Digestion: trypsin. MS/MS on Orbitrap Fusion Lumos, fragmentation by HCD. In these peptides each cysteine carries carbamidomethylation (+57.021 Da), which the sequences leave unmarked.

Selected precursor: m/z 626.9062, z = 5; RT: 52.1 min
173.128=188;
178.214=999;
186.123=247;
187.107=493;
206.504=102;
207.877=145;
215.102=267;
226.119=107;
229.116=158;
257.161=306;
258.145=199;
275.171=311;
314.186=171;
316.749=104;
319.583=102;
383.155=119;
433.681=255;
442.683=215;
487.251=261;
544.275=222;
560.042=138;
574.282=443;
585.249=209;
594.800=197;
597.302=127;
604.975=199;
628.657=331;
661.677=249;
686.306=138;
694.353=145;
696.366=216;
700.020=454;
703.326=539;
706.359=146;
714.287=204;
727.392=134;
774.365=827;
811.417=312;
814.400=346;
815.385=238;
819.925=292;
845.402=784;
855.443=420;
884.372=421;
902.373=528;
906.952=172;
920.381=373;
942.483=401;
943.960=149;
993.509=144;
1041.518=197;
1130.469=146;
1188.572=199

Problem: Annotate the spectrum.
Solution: int. GK (186.123), int. DV-CO (187.107), int. DV (215.102), int. ID (229.116), y2-H2O (257.161), y2-NH3 (258.145), y2 (275.171), y4 (487.251), y9²⁺ (544.275), y5 (574.282), b5-H2O (585.249), y10²⁺ (594.800), y16³⁺ (604.975), y17³⁺ (628.657), y18³⁺ (661.677), y6-NH3 (686.306), y19³⁺ (700.020), y6 (703.326), b6-H2O (714.287), y7 (774.365), y14²⁺ (814.400), y8 (845.402), b8-H2O (902.373), y16²⁺ (906.952), b8 (920.381), y17²⁺ (942.483), b10-H2O (1130.469), y10 (1188.572)

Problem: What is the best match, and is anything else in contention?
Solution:
#1 ESKEEETSIDVAGKPNEVTK(gg)AAESPDQK | very strong

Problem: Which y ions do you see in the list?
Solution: y2, y4, y5, y6, y7, y8, y9, y10, y14, y16, y17, y18 and y19.